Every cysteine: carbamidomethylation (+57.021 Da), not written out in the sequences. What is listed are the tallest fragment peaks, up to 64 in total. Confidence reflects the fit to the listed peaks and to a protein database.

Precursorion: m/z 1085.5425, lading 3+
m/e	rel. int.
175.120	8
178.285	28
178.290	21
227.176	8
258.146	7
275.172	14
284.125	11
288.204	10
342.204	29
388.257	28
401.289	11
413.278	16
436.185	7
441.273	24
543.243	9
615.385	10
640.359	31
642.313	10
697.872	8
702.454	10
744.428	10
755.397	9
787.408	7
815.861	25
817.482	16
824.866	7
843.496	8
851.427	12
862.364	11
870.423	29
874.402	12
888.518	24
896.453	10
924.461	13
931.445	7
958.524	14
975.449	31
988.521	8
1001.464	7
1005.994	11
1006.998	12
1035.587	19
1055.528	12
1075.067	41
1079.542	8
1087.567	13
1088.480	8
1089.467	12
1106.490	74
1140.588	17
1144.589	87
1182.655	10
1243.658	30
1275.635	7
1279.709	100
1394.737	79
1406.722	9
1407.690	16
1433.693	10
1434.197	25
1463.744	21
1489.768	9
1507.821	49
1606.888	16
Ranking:
* GINESDM[Oxidation]VLMPDASTAVIDPFFADSTLIIR (firm, 99%)
Molecular formula: C143H228N34O48S2 | Monoisotopic mass: 3253.5887 Da | Error: +5.2 ppm | Explained intensity: 49% | Cleavages seen: 15 of 29 | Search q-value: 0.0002 | Protein match: Glutamine synthetase (glnA, P0A9C7) | Precursor neutral mass: 3253.606 Da | Order not fixed by the main ion series: G1-V8, P11-A16, S25-L27
Fragment annotation: y1 175.120 | internal-PDA 284.125 | y2 288.204 | y3 401.289 | internal-PDASTA 543.243 | y11^2 640.359 | y12^2 697.872 | y6 702.454 | y7 817.482 | b8 862.364 | y8 888.518 | b9 975.449 | y9 1035.587 | y20^2 1075.067 | precursor-H2O^3 1079.542 | b10-H2O 1088.480 | b10-NH3 1089.467 | b10 1106.490 | y21^2 1140.588 | y10 1182.655 | y11 1279.709 | y12 1394.737 | y13 1507.821 | y14 1606.888
Probable co-eluting peptide: LLDVPFTMADATTLTEAGYVGEDVENIIQK/3 at m/z 1085.21, with b2 227.176 | y2 275.172 | b3 342.204 | y3 388.257 | b4 441.273 | y5 615.385 | y6 744.428 | y7 843.496 | y8 958.524 | b9 988.521 | y9 1087.567 | y10 1144.589 | y11 1243.658 | b12 1275.635 | y12 1406.722 | y13 1463.744 | b14 1489.768

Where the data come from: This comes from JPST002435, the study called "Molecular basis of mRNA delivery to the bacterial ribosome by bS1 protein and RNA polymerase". The biological source of the sample is Escherichia coli. The sample: fraction: peptide SEC fraction 6. The digestion used trypsin. Instrument: Orbitrap Fusion Lumos (fragmentation by HCD).